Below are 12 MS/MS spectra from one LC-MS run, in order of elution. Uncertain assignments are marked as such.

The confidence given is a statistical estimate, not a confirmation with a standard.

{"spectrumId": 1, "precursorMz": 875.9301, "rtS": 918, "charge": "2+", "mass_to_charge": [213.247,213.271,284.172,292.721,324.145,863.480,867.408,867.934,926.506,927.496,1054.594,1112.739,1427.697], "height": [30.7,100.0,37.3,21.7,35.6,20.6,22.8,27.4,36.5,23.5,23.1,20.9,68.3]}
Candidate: WHDEEKEAPKQPTR (toss-up, 60%); or something unlisted (toss-up, 40%)
Fragment annotation:
324.145 b2
867.408 parent-NH3 2+
926.506 y8
1054.594 y9
1427.697 y12

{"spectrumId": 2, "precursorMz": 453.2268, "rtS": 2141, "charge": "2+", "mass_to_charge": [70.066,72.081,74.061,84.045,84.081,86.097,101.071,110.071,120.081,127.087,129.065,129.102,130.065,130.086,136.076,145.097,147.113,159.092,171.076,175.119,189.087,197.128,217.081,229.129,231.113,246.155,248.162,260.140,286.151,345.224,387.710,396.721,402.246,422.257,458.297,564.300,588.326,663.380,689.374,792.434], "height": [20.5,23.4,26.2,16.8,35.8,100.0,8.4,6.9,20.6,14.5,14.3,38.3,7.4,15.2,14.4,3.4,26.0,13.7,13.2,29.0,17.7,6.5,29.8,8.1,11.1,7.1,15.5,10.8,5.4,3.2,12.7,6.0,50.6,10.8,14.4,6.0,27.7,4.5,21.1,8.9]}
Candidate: TDTWGVAR (near certain, 99%)
Modified residues: none
Precursor error: -1.4 ppm
Cleavages seen: 6 of 7
Species: Dreissena polymorpha
Fragment annotation:
72.081 immonium V
74.061 a1
159.092 immonium W
175.119 y1
189.087 a2
217.081 b2
229.129 y2-NH3
246.155 y2
286.151 y5-NH3 2+
345.224 y3
402.246 y4
588.326 y5
689.374 y6

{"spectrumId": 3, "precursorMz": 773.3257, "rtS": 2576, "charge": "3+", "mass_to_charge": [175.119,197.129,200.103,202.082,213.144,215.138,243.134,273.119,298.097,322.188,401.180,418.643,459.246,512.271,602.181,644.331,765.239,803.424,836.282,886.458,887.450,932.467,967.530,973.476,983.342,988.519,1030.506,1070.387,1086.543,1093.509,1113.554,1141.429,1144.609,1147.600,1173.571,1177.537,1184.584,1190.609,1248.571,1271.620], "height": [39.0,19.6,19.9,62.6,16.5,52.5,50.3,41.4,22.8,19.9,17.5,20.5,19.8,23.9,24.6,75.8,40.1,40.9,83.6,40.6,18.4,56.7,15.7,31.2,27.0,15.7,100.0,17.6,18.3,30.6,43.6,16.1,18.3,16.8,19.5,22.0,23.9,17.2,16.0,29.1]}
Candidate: HC[+57.0215]GSC[+57.0215]YAFSAM[+15.9949]GSLEGQHFR (near certain, 99%)
Modified residues: carbamidomethylation on C2, carbamidomethylation on C5 and oxidation on M11
Precursor error: +3.9 ppm
Cleavages seen: 14 of 19
Fragment annotation:
175.119 y1
215.138 internal-LE-CO
243.134 internal-LE
298.097 b2
322.188 y2
418.643 b7 2+
459.246 y3
602.181 b5
644.331 y5
765.239 b6
836.282 b7
886.458 y7
973.476 y8
983.342 b8
1030.506 y9
1070.387 b9
1141.429 b10
1177.537 y10
1184.584 y11-CH4SO
1248.571 y11
1271.620 y12-CH4SO

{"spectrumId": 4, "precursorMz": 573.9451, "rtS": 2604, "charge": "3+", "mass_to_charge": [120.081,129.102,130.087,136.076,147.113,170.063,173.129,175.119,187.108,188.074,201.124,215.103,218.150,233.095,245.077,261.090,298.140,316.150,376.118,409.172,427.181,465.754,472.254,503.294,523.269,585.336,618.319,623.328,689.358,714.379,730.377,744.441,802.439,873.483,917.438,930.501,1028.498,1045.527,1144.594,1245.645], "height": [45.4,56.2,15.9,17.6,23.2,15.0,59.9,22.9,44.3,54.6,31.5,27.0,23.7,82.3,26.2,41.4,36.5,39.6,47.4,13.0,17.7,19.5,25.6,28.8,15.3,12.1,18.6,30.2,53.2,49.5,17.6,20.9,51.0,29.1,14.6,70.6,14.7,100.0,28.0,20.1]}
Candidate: MEDVTVDGALADREAK (near certain, 99%)
Modified residues: none
Precursor error: -0.6 ppm
Cleavages seen: 13 of 15
Species: Dreissena polymorpha
Fragment annotation:
129.102 y1-H2O
130.087 y1-NH3
147.113 y1
187.108 internal-DV-CO
201.124 y2-NH3
215.103 internal-DV
218.150 y2
233.095 a2
245.077 internal-ED
261.090 b2
298.140 internal-DVT-H2O
316.150 internal-DVT
376.118 b3
465.754 y9 2+
503.294 y4
523.269 y10 2+
618.319 y5
623.328 y12 2+
689.358 y6
730.377 y14 2+
802.439 y7
873.483 y8
930.501 y9
1028.498 y10-NH3
1045.527 y10
1144.594 y11
1245.645 y12

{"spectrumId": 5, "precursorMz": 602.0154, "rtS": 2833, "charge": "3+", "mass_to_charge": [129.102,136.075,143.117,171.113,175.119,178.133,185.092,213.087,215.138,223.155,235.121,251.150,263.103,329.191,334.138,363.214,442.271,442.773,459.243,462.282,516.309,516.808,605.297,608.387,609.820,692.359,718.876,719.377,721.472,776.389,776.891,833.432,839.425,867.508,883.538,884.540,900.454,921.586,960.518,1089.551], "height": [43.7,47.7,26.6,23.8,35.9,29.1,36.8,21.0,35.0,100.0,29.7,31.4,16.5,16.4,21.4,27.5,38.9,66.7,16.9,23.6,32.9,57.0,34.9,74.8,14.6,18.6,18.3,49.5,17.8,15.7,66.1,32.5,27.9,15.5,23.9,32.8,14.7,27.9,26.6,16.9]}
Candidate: DPLTNTQITVIPHKVK (very likely, 90%)
Modified residues: none
Precursor error: -0.6 ppm
Cleavages seen: 4 of 15
Species: Dreissena polymorpha
Fragment annotation:
129.102 y1-H2O
185.092 a2
213.087 b2
608.387 y5
721.472 y6
921.586 y8

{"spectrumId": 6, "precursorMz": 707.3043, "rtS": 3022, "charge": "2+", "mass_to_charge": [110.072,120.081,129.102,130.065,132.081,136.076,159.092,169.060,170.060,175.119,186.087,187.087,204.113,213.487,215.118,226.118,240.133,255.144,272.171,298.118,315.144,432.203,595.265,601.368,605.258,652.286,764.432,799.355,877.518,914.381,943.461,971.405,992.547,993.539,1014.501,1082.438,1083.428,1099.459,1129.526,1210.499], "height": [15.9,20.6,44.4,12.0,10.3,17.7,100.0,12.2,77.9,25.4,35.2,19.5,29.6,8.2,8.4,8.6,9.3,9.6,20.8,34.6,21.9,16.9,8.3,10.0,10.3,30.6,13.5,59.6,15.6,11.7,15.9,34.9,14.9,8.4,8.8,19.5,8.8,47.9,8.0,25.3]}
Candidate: WQQGDFGYC[+57.0215]PR (near certain, 99%)
Modified residues: carbamidomethylation on C9
Precursor error: +0.6 ppm
Cleavages seen: 9 of 10
Species: Dreissena polymorpha
Fragment annotation:
120.081 immonium F
136.076 immonium Y
159.092 immonium W
175.119 y1
186.087 internal-QG
255.144 y2-NH3
272.171 y2
298.118 b2-NH3
315.144 b2
432.203 y3
595.265 y4
605.258 y10-H2O 2+
652.286 y5
799.355 y6
914.381 y7
971.405 y8
1082.438 y9-NH3
1099.459 y9
1210.499 y10-NH3

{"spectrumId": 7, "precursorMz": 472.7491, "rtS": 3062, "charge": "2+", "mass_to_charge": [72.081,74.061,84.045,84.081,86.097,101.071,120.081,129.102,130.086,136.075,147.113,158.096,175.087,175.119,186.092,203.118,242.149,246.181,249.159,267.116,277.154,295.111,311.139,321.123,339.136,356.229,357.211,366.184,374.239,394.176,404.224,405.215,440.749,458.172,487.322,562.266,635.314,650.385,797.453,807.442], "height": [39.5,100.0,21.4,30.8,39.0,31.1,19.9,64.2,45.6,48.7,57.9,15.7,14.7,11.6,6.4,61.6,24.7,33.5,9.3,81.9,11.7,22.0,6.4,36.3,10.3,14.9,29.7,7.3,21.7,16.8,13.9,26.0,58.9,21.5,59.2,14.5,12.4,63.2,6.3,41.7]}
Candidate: M[+15.9949]FYLQVK (near certain, 99%)
Modified residues: oxidation on M1
Precursor error: -0.1 ppm
Cleavages seen: 6 of 6
Species: Dreissena polymorpha
Fragment annotation:
72.081 immonium V
84.045 immonium Q-NH3
84.081 immonium K-NH3
86.097 immonium L/I
101.071 immonium Q
120.081 immonium F
129.102 y1-H2O
130.086 y1-NH3
136.075 immonium Y
147.113 y1
242.149 internal-LQ
246.181 y2
249.159 internal-YL-CO
267.116 a2
277.154 internal-YL
295.111 b2
311.139 internal-FY
356.229 y3-H2O
357.211 y3-NH3
374.239 y3
394.176 b3-CH4SO
405.215 internal-YLQ
440.749 parent-CH4SO 2+
458.172 b3
487.322 y4
635.314 b5-CH4SO
650.385 y5
797.453 y6

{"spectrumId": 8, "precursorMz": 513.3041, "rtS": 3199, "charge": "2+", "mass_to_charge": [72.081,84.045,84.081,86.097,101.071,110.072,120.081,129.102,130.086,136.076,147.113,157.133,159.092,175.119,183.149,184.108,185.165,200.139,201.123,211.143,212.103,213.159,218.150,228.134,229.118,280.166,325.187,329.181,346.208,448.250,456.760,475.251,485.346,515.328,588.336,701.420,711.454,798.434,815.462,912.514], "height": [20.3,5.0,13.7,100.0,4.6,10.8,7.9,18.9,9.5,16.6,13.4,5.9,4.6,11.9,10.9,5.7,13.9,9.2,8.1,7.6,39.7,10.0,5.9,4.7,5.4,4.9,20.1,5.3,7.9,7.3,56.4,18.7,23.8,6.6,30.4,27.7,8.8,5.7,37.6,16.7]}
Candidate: IPNILEQAK (near certain, 99%)
Modified residues: none
Precursor error: +1.9 ppm
Cleavages seen: 8 of 8
Species: Dreissena polymorpha
Fragment annotation:
84.045 immonium E-H2O
84.081 immonium K-NH3
86.097 immonium L/I
101.071 immonium Q
129.102 y1-H2O
130.086 y1-NH3
147.113 y1
183.149 a2
184.108 internal-PN-CO
200.139 y2-H2O
201.123 y2-NH3
211.143 b2
212.103 internal-PN
218.150 y2
228.134 internal-NI
325.187 b3
329.181 y3-NH3
346.208 y3
448.250 y8-NH3 2+
456.760 y8 2+
475.251 y4
588.336 y5
701.420 y6
798.434 y7-NH3
815.462 y7
912.514 y8

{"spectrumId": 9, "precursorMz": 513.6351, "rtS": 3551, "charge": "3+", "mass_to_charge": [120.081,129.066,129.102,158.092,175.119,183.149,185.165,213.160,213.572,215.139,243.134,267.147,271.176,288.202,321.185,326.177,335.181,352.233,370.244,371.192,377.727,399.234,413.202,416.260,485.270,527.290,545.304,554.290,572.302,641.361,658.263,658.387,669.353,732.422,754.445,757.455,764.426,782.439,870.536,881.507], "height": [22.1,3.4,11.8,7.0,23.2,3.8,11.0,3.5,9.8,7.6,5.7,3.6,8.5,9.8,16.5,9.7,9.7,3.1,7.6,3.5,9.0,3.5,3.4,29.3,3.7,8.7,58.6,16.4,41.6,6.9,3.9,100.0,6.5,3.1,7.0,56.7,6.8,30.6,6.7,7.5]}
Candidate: AGKIDSPLVLEQLR (near certain, 99%)
Modified residues: none
Precursor error: +0.4 ppm
Cleavages seen: 11 of 13
Species: Dreissena polymorpha
Fragment annotation:
120.081 b3-H2O 2+
129.066 b2
158.092 y1-NH3
175.119 y1
185.165 internal-LV-CO
213.160 internal-LV
215.139 internal-LE-CO
243.134 internal-LE
271.176 y2-NH3
288.202 y2
321.185 y5-NH3 2+
326.177 b7-H2O 2+
335.181 b7 2+
352.233 b4-H2O
370.244 b4
371.192 internal-LEQ
399.234 y3-NH3
413.202 internal-IDSP
416.260 y3
485.270 b5
527.290 y4-H2O
545.304 y4
554.290 b6-H2O
572.302 b6
641.361 y5-NH3
658.387 y5
669.353 b7
754.445 a8
757.455 y6
764.426 b8-H2O
782.439 b8
870.536 y7
881.507 b9

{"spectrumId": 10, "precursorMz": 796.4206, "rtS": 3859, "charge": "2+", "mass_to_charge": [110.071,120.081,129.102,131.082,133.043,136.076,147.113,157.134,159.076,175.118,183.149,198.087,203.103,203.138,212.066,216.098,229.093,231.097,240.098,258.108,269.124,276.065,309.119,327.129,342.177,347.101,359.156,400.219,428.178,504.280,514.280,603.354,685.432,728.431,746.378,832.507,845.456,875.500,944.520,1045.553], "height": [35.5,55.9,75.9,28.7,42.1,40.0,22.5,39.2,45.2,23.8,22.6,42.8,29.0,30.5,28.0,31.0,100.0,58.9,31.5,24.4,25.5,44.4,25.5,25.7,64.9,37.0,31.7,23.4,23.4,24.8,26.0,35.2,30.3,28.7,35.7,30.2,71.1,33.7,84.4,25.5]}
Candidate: NNIKFEVVTEQSAL (near certain, 99%)
Modified residues: none
Precursor error: +0.8 ppm
Cleavages seen: 6 of 13
Species: Dreissena polymorpha
Fragment annotation:
120.081 immonium F
203.138 y2
212.066 b2-NH3
229.093 b2
342.177 b3
359.156 internal-TEQ
400.219 y4-H2O
504.280 internal-KFEV
514.280 b9-H2O 2+
746.378 b6
845.456 b7
944.520 b8

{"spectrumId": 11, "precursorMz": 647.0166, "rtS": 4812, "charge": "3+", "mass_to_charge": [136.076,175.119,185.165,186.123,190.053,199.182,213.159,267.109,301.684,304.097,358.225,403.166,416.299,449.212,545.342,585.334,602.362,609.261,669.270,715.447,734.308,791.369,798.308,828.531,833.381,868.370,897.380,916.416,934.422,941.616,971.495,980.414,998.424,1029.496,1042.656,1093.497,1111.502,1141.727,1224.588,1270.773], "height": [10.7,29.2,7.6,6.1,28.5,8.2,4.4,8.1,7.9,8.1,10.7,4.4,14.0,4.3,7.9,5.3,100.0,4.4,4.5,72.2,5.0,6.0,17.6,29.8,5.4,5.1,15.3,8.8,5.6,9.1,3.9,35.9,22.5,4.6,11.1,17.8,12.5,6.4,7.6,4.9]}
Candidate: [+42.0106]-M[+15.9949]NVEHEVTLLIGEIKR (near certain, 99%)
Modified residues: acetylation on the N-terminus and oxidation on M1
Precursor error: +1.8 ppm
Cleavages seen: 13 of 15
Species: Dreissena polymorpha
Fragment annotation:
175.119 y1
190.053 b1
267.109 internal-EH
301.684 y5 2+
304.097 b2
358.225 y6 2+
403.166 b3
416.299 y3
545.342 y4
585.334 y5-NH3
602.362 y5
669.270 b5
715.447 y6
734.308 b6-CH4SO
798.308 b6
828.531 y7
833.381 b7-CH4SO
897.380 b7
934.422 b8-CH4SO
941.616 y8
980.414 b8-H2O
998.424 b8
1042.656 y9
1093.497 b9-H2O
1111.502 b9
1141.727 y10
1224.588 b10
1270.773 y11

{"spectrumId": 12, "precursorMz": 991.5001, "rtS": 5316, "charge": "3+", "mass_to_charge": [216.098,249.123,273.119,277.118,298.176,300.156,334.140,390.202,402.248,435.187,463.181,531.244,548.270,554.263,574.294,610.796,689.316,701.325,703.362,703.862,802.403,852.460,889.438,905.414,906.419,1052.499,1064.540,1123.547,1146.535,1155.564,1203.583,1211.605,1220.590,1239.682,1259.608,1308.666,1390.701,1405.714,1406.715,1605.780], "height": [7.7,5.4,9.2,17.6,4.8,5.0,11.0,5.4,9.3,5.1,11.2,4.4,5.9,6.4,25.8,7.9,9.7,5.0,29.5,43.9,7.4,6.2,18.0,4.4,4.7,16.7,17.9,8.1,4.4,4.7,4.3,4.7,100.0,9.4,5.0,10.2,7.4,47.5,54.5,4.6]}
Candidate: TTISFALEEYLVSQGIPAYSLDGDNIR (very likely, 90%)
Modified residues: none
Precursor error: -1.0 ppm
Cleavages seen: 11 of 26
Species: Dreissena polymorpha
Fragment annotation:
216.098 internal-SQ
273.119 internal-SQG
298.176 b3-H2O
402.248 y3
574.294 y5
610.796 y11 2+
689.316 y6
802.403 y7
889.438 y8
1052.499 y9
1123.547 y10
1155.564 b10
1203.583 y11-NH3
1220.590 y11
1390.701 y13
1605.780 y15
Looks chimeric with: GEFELPPFPDFGTWTIK (2+, m/z 990.99): b3 334.140, b4 463.181, y7 852.460, y9 1064.540, y10 1211.605, y11 1308.666, y12 1405.714

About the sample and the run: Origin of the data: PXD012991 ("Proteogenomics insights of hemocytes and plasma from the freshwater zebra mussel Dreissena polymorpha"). The sample was sourced from Dreissena polymorpha. Proteins were subjected to digestion with trypsin. The spectra were recorded on Q Exactive.